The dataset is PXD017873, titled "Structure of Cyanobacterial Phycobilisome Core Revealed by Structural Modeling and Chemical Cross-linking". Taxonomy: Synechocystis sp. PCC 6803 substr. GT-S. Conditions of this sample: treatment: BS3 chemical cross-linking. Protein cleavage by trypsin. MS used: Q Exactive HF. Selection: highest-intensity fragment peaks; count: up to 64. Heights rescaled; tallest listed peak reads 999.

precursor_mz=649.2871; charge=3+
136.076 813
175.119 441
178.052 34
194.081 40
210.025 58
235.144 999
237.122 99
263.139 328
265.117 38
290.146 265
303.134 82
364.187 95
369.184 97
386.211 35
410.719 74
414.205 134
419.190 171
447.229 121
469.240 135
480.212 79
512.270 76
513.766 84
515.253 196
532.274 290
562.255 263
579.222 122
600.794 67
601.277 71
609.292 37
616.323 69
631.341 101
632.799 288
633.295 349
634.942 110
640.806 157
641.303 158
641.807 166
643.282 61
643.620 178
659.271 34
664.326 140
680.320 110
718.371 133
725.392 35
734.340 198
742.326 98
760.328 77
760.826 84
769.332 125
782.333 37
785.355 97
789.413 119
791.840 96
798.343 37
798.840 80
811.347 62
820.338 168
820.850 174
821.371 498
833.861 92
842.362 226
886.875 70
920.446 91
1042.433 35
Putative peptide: YVTYATFTGDASVLEDR with a calcium ion in place of two protons (+37.947 Da); the site is not settled
Confidence in the match: highly likely
Protein's organism: Synechocystis sp.
Observed mass: 1944.839 Da
Peak labels:
ion	m/z
y1 +R	175.119
y2 +D	290.146
y3 +E	419.190
y4 +L	532.274
y5 +V	631.341
y6 +S	718.371
y7 +A	789.413
y14^2+	791.840
y15^2+ +T	842.362
b2 +YV	263.139
b3 +T	364.187
y4-17	515.253
a2	235.144
p-18^3+	643.282
p-17^3+	643.620
internal TY-28	237.122
internal TY	265.117
imm. Y	136.076